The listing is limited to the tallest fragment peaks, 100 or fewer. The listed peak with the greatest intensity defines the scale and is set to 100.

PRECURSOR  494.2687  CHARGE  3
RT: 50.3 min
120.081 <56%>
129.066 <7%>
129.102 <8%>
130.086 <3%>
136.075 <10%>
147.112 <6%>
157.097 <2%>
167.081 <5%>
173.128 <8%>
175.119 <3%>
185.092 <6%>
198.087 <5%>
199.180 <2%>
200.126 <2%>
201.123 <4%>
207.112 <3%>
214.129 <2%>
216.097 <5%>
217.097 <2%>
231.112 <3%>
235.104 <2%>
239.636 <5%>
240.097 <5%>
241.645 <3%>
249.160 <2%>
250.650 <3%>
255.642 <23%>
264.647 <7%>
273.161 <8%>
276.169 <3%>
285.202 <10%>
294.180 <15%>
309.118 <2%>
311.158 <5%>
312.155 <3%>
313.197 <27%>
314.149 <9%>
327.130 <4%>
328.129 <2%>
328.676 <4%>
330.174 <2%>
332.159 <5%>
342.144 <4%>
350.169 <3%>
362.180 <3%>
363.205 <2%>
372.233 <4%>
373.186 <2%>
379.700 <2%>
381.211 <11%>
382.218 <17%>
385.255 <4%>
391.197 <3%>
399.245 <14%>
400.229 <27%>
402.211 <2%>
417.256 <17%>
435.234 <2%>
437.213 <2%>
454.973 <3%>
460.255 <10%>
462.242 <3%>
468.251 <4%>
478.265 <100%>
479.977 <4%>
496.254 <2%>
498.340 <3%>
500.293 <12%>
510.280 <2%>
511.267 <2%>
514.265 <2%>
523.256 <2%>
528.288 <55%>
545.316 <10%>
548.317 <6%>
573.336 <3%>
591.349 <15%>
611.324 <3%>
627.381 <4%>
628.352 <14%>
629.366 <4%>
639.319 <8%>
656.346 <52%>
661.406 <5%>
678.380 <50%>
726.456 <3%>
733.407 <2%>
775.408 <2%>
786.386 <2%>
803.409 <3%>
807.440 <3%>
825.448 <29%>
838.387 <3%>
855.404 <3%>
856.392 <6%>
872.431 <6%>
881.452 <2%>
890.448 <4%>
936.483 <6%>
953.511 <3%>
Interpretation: RGVSQQFSLPSFK
Match confidence: 0.99
Not ruled out: -
Formula: C67H105N19O19
Calculated mass: 1479.7834 Da
Intensity explained: 77%
Protein match: E3 ubiquitin-protein ligase MGRN1 (MGRN1, O60291)
Position in protein: 165-177
Peak annotations: 147.112 y1+, 294.180 y2+, 381.211 y3+, 478.265 y4+, 239.636 y4++, 591.349 y5+, 678.380 y6+, 825.448 y7+, 953.511 y8+, 214.129 b2+, 313.197 b3+, 400.229 b4+, 528.288 b5+, 264.647 b5++, 656.346 b6+, 328.676 b6++, 803.409 b7+, 402.211 b7++, 890.448 b8+, 129.102 y1-H2O+, 130.086 y1-NH3+, 276.169 y2-H2O+, 363.205 y3-H2O+, 460.255 y4-H2O+, 573.336 y5-H2O+, 807.440 y7-H2O+, 936.483 y8-NH3+, 468.251 y8-H2O++, 382.218 b4-H2O+, 510.280 b5-H2O+, 255.642 b5-H2O++, 639.319 b6-NH3+, 786.386 b7-NH3+, 872.431 b8-H2O+, 437.213 b8-NH3++, 285.202 a3+, 372.233 a4+, 500.293 a5+, 628.352 a6+, 157.097 internal GV, 167.081 internal PS-H2O, 173.128 internal SL-CO, 185.092 internal PS, 198.087 internal SQ-H2O, 201.123 internal SL, 216.097 internal SQ, 314.149 internal PSF-H2O, 332.159 internal PSF, 120.081 Imm-F

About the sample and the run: This one is from Homo sapiens. For digestion, trypsin was used. Ions fragmented via HCD.